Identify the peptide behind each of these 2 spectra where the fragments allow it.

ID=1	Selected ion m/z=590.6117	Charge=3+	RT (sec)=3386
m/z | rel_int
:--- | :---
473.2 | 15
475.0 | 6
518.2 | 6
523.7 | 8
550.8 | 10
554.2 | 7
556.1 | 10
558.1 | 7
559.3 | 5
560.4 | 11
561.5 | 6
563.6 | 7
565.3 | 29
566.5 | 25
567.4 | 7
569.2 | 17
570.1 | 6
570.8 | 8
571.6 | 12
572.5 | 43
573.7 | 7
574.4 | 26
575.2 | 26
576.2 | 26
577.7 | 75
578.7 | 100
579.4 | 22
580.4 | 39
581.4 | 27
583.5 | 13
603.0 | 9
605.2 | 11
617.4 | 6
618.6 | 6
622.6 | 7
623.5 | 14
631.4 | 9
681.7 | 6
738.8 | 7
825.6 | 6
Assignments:
473.2 b8++
523.7 b9++
565.3 b10-H2O++
574.4 b10++
603.0 b11++
623.5 y6
631.4 b12++
681.7 b13++
738.8 b14++
825.6 y8
Proposed peptides:
  HC[+57.0215]GISC[+57.0215]MVTTGGTNLR[+6.0201] [0.60]

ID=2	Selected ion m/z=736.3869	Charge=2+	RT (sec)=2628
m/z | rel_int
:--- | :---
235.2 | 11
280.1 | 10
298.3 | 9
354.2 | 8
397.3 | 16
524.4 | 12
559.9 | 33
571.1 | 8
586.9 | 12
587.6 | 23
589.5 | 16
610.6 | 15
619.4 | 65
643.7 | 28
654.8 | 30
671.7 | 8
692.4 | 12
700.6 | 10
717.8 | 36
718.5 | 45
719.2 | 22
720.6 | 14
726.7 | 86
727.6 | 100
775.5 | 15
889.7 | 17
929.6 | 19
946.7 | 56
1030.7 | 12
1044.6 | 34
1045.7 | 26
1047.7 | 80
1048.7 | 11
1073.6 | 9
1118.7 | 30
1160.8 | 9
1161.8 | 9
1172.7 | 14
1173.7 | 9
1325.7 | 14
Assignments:
280.1 b3-H2O
298.3 b3
397.3 y3
524.4 b5-NH3
586.9 y9++
643.7 y10++
726.7 precursor-H2O++
929.6 y7
1044.6 y8
1045.7 y8 M+1
1073.6 b9
1160.8 b10
1172.7 y9
1173.7 y9 M+1
Proposed peptides:
  SPLKDQQYLSYK isolated at M+2 [0.99]
Matched intensity: 29%
Species: Saccharomyces cerevisiae
Residues whose order the peaks leave open: S1-P2, Q6-L9, Y11-K12

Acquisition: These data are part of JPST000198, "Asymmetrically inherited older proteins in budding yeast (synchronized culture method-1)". Sample organism: Saccharomyces cerevisiae. For digestion, trypsin was used. Source instrument: LTQ Orbitrap. The fragment scans are low resolution (about ±0.5 m/z).